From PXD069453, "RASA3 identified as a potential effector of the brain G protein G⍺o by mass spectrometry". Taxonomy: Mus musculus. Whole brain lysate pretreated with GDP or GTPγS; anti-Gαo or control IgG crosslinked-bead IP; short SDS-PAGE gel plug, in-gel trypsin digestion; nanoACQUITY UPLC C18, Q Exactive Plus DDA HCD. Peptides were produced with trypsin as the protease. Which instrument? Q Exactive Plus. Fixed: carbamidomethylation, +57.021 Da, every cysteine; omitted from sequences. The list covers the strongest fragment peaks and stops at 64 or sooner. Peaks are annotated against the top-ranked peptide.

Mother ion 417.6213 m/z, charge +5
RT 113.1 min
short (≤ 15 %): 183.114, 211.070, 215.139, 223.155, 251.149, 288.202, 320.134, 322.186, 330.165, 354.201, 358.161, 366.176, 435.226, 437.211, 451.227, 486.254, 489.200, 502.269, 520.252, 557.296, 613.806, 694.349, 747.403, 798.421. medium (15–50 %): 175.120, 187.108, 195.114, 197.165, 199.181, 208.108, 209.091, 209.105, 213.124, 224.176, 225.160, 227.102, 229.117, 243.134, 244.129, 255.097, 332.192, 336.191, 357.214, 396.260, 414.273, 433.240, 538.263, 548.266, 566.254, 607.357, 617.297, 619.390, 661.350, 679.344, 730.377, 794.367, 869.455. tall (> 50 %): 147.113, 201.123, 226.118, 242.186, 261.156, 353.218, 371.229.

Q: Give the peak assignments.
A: y1 at 147.113, y2 at 261.156, y3 at 332.192, y4 at 433.240, y5 at 548.266, y6 at 661.350, y8 at 869.455, y8(2+) at 435.226, y11(2+) at 613.806, b2 at 242.186, b3 at 371.229, b4 at 502.269, b5 at 617.297, b6 at 730.377, y2-NH3 at 244.129, b2-H2O at 224.176, b2-NH3 at 225.160, b3-H2O at 353.218, b3-NH3 at 354.201, internal DL-CO at 201.123, internal AH at 209.105, internal LE-CO at 215.139, internal HI-CO at 223.155, internal DL at 229.117, internal LE at 243.134, internal HI at 251.149, internal AHI at 322.186, internal IDT at 330.165, internal DLK at 357.214, internal DLE at 358.161, internal HID at 366.176, internal AHID at 437.211, internal LEAH at 451.227, internal KDLE at 486.254, internal LEMD at 489.200

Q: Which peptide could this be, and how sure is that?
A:
1) KLEMDLKDLEAHIDTANK (prob. 99%)